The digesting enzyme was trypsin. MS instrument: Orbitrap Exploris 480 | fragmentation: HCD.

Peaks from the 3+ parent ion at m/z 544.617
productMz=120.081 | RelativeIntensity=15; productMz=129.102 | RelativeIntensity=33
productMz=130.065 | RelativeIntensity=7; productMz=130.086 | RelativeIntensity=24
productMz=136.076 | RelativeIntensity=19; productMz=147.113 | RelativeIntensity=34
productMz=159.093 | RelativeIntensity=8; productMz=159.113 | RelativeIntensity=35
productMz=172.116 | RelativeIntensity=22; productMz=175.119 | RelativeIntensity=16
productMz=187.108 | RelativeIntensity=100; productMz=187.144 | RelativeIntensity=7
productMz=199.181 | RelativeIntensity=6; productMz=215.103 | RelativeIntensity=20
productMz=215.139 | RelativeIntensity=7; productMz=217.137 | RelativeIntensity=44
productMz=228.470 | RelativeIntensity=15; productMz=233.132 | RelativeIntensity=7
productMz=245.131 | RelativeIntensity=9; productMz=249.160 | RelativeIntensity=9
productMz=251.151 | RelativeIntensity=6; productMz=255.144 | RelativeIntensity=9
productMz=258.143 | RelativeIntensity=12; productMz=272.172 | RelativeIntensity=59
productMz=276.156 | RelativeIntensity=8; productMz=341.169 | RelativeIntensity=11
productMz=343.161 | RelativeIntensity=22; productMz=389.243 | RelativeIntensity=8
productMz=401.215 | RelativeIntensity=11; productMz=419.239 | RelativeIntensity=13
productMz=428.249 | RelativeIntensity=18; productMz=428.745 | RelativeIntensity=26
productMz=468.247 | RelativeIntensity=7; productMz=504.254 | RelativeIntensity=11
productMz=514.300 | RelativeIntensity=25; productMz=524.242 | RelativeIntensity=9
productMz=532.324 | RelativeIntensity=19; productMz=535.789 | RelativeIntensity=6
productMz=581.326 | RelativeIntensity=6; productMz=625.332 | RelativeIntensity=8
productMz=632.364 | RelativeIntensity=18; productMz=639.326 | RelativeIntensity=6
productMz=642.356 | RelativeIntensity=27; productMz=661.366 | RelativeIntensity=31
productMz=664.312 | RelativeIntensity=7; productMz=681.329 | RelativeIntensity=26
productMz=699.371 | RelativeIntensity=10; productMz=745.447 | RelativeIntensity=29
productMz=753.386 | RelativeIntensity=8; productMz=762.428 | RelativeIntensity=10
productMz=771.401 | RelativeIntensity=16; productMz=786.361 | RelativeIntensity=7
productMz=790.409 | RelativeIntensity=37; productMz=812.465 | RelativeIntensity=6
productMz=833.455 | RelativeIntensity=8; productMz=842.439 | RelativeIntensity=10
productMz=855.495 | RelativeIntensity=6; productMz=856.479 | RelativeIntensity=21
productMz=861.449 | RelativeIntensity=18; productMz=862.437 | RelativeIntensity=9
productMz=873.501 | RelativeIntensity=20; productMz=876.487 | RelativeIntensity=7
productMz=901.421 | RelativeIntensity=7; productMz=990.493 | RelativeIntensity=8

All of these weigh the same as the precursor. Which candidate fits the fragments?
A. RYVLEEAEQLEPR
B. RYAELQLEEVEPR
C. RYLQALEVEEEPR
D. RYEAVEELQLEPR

Result: A, RYVLEEAEQLEPR. Ion types: b and y; matched: 13 for A, 3 for B, 5 for C and 6 for D.

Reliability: 99%
Peak annotations:
272.17  y2
790.41  b6
661.37  b5
642.36  y5
514.30  y4
532.32  b4
136.08  imm. Y
861.45  b7
175.12  y1
771.40  y6
419.24  b3
401.22  y3
842.44  y7
255.14  y2-NH3
990.49  b8
625.33  y5-NH3
753.39  y6-H2O
833.46  a7
468.25  int(QLEP)